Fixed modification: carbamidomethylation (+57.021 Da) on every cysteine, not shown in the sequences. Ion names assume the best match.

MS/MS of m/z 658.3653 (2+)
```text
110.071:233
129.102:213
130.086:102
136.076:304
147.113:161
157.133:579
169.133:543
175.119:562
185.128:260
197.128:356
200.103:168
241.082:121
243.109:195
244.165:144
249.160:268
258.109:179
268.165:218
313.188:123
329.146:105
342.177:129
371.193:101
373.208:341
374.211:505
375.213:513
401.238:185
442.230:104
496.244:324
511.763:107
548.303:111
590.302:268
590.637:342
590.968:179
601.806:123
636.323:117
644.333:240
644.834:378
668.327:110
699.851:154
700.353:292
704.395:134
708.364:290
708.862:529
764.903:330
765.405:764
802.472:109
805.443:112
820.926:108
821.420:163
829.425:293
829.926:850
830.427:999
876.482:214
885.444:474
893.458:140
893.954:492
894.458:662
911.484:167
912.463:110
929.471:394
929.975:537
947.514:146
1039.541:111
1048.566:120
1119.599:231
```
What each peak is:
- y1 +K, 147.113
- y5, 548.303
- y7 +GV, 704.395
- y8 +T, 805.443
- y9 +A, 876.482
- y10 +A, 947.514
- y11 +T, 1048.566
- y12 +A, 1119.599
- b2 +PV, 197.128
- b3 +A, 268.165
- y1-18, 129.102
- y1-17, 130.086
- a2, 169.133
Match: PVATAATGVSVQSK
Estimated confidence: very likely
Intensity explained: 15%
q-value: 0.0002
Protein: (rape) hypothetical protein (BnaC03g42830D, A0A078GCV2)
Residues: 116-129
Taxon: Brassica napus
Measured neutral mass: 1314.716 Da

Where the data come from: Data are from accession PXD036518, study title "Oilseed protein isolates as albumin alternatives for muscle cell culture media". Experimental condition: organism: Brassica napus; material: rapeseed protein isolate; extract: alkaline extraction, acid precipitation, soluble at pH 7.2, ultrafiltration 3 kDa. Cleavage enzyme: trypsin. Note that the data were acquired on Orbitrap Exploris 480 with HCD fragmentation.